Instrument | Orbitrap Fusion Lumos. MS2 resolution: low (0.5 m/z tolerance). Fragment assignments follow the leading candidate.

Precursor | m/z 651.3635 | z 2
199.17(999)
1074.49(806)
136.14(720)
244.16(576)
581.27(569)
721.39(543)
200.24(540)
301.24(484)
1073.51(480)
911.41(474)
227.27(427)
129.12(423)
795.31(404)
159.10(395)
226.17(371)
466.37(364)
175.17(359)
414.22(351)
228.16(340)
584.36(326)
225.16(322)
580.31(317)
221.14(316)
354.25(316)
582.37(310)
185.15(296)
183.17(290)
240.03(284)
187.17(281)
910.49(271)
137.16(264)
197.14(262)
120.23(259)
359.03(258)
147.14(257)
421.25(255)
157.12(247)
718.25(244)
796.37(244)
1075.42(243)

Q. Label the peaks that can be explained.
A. 147.14: y1 | 244.16: y2 | 301.24: y3 | 414.22: y4 | 584.36: y6 | 721.39: y7 | 225.16: b2 | 354.25: b3 | 581.27: b5 | 718.25: b6 | 129.12: y1-18 | 226.17: y2-18 | 197.14: a2

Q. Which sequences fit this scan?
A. (-17.03)-QLEQVHAVIGPK
Match confidence: almost certain
Lower-ranked matches: none

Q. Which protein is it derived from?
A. Protein prune homolog 2 (Prune2, Q52KR3), residues 17 to 28.

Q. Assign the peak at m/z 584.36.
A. Ion: y6. m/z: 584.36. Corresponds to the last 6 residues (AVIGPK), charge 1+.

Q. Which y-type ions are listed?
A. y1, y2, y3, y4, y6 and y7.